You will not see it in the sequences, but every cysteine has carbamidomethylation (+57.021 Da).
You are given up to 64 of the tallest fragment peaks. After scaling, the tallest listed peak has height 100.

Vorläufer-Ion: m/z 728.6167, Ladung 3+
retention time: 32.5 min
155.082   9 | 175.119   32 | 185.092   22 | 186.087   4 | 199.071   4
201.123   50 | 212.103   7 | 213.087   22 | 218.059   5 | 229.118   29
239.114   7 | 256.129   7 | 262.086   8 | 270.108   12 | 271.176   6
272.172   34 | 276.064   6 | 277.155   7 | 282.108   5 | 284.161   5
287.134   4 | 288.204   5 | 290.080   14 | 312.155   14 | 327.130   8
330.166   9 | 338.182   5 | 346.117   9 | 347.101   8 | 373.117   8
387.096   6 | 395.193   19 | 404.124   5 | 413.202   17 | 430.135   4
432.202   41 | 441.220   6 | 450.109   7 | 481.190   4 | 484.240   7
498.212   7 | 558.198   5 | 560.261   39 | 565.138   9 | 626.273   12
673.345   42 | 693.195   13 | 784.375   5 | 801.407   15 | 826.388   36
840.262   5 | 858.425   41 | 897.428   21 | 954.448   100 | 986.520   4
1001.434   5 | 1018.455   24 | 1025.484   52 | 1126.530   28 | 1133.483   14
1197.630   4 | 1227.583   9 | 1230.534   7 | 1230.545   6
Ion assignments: 175.12 -> y1 +R | 272.17 -> y2 +P | 432.20 -> y3 +C | 560.26 -> y4 +Q | 673.35 -> y5 +L | 801.41 -> y6 +Q | 858.43 -> y7 +G | 1018.46 -> y8 +C | 1133.48 -> y9 +D | 1230.53 -> y10 +P | 290.08 -> b2 +CE | 450.11 -> b3 +C | 565.14 -> b4 +D | 693.20 -> b6 +AG | 840.26 -> b7 +F | 784.38 -> y6-NH3 | 1001.43 -> y8-NH3 | 262.09 -> a2 | 212.10 -> int(GGP) | 270.11 -> int(GPD) | 327.13 -> int(GGPD) | 346.12 -> int(CGQ) | 347.10 -> int(CDA) | 373.12 -> int(PDC) | 404.12 -> int(CDAG) | 558.20 -> int(PDCGQ)
Top candidate: CECDAGFGGPDCGQLQCPR 0.99
Mods: only the fixed ones | Chemical formula: C85H130N28O32S4 | Mass error: -0.3 ppm | Explained intensity: 42% | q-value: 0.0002 | Taxon: Canis lupus | Order not shown by the fragments: C1-E2, A5-G6

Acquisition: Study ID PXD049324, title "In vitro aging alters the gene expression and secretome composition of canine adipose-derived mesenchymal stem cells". Organism: Canis lupus familiaris. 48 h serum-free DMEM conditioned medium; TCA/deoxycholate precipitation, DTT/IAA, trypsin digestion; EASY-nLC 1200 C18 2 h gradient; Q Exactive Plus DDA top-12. Experimental condition: strain: adipose-derived mesenchymal stem cells; material: secretome (conditioned culture medium); health: healthy donor; medium: serum-free DMEM low glucose, 48 h; extract: TCA/deoxycholate protein precipitation, trypsin digest. The digesting enzyme was trypsin. The instrument used was Q Exactive Plus.